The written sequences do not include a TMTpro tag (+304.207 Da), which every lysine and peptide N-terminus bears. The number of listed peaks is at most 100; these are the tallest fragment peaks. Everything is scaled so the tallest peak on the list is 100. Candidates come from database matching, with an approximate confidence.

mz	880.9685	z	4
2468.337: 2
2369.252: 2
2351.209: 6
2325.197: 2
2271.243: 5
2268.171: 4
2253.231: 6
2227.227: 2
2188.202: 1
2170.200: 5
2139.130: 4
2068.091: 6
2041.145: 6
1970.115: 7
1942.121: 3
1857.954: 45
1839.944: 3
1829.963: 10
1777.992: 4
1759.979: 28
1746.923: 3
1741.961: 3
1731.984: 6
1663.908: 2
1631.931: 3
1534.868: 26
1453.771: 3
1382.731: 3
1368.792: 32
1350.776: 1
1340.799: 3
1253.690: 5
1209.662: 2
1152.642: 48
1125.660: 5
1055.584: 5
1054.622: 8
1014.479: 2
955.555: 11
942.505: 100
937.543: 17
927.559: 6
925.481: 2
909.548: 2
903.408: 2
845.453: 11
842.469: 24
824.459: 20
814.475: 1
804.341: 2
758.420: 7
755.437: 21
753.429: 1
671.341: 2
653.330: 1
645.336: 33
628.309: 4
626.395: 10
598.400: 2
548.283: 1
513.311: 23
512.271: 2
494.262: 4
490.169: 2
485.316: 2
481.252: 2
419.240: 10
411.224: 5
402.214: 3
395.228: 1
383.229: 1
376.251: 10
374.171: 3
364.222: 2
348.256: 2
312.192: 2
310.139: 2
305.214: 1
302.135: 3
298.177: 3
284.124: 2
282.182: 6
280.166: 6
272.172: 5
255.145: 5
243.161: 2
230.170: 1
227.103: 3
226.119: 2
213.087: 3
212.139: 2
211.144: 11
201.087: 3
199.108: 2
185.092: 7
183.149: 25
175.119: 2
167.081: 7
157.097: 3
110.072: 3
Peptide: AHLESLVASRPS[+79.9663]PQPLAETPIPSLPEFPR, 98%
Precursor mass error: -0.1 ppm
Intensity explained: 92%
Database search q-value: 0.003
Source protein: Tensin-1 (TNS1, Q9HBL0)
Position in protein: 795-823
Fragment ions:
175.119: y1
272.172: y2
419.240: y3
548.283: y4
645.336: y5
758.420: y6
845.453: y7
942.505: y8
1055.584: y9
1152.642: y10
1253.690: y11
1382.731: y12
1453.771: y13
1663.908: y15
376.251: b1
513.311: b2
626.395: b3
755.437: b4
842.469: b5
955.555: b6
1054.622: b7
1125.660: b8
1368.792: b10
1857.954: b14
2068.091: b16
2139.130: b17
2268.171: b18
255.145: y2-NH3
402.214: y3-NH3
628.309: y5-NH3
925.481: y8-NH3
2468.337: y23-H3PO4
824.459: b5-H2O
937.543: b6-H2O
1350.776: b10-H2O
1534.868: b12-H3PO4
1631.931: b13-H3PO4
1759.979: b14-H3PO4
1839.944: b14-H2O
1970.115: b16-H3PO4
2041.145: b17-H3PO4
2170.200: b18-H3PO4
2271.243: b19-H3PO4
2351.209: b19-H2O
348.256: a1
485.316: a2
598.400: a3
814.475: a5
927.559: a6
1340.799: a10
1829.963: a14
157.097: internal-PS-CO
167.081: internal-PS-H2O
183.149: internal-PL-CO
185.092: internal-PS
199.108: internal-TP
201.087: internal-AE
211.144: internal-PL
226.119: internal-PQ
227.103: internal-PE
280.166: internal-IPS-H2O
282.182: internal-PLA
284.124: internal-AET-H2O
298.177: internal-IPS
302.135: internal-AET
312.192: internal-TPI
374.171: internal-PEF
395.228: internal-PIPS
411.224: internal-PLAE
490.169: internal-PS[+79.9663]PQ
512.271: internal-PLAET
671.341: internal-PSLPEF
110.072: imm(H)
305.214: whole tag

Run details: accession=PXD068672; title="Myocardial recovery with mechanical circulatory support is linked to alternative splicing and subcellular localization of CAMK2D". Sample source (organism): Homo sapiens. SP3 digestion with Lys-C/trypsin, serial TiO2 then Fe-NTA phosphopeptide enrichment, TMTpro labelling, high-pH reversed-phase fractionation into 12 fractions, nanoLC C18 on Q Exactive HF-X, MS2 by HCD. Recorded for this sample: material: left ventricular myocardium. The proteins were cleaved with trypsin. Spectra from Q Exactive HF-X. Processing: isotope clusters collapsed and converted to charge 1; other peaks left as measured.